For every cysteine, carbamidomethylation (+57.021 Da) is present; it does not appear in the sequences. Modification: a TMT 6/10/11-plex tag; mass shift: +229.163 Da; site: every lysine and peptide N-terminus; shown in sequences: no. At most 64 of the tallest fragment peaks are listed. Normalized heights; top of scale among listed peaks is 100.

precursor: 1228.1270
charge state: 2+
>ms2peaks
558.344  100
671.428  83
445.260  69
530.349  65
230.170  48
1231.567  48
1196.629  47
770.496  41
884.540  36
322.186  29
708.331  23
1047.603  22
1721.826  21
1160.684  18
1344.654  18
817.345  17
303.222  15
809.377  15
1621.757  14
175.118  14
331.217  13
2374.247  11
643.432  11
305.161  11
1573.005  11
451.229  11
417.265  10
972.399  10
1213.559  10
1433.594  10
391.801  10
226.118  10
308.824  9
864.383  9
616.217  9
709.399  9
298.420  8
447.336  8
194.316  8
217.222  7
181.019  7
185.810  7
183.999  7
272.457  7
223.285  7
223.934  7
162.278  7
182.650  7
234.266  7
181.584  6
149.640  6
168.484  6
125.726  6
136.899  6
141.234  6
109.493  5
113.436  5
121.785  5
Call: TNLIVNYLPQNM[+15.9949]TQEEFR
Confidence in the match: very high, 99%
Molecular formula: C105[13C]4H172N27[15N]O34S
Calculated mass: 2454.2416 Da
Share of listed intensity explained: 69%
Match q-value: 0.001
Protein: ELAV-like protein 4 (Elavl4, Q61701)
Taxon: Mus musculus
Measured neutral mass: 2454.239 Da
Order not fixed by the main ion series: P9-M12, Q14-E15
Fragment matches: {"b3": 558.344, "b4": 671.428, "b2": 445.260, "a3": 530.349, "intact tag": 230.170, "y10-CH4SO": 1231.567, "b5": 770.496, "b6": 884.540, "y2": 322.186, "y5": 708.331, "b7": 1047.603, "b8": 1160.684, "y11-CH4SO": 1344.654, "a1": 303.222, "y6": 809.377, "y13-CH4SO": 1621.757, "y1": 175.118, "b1": 331.217, "a4": 643.432, "y2-NH3": 305.161, "y3": 451.229, "a2": 417.265, "int(PQ)": 226.118}

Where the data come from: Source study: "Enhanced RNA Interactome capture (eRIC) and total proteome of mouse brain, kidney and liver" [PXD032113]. The sample under study is from Mus musculus. The proteins had been digested by trypsin. Instrument = Orbitrap Fusion Lumos.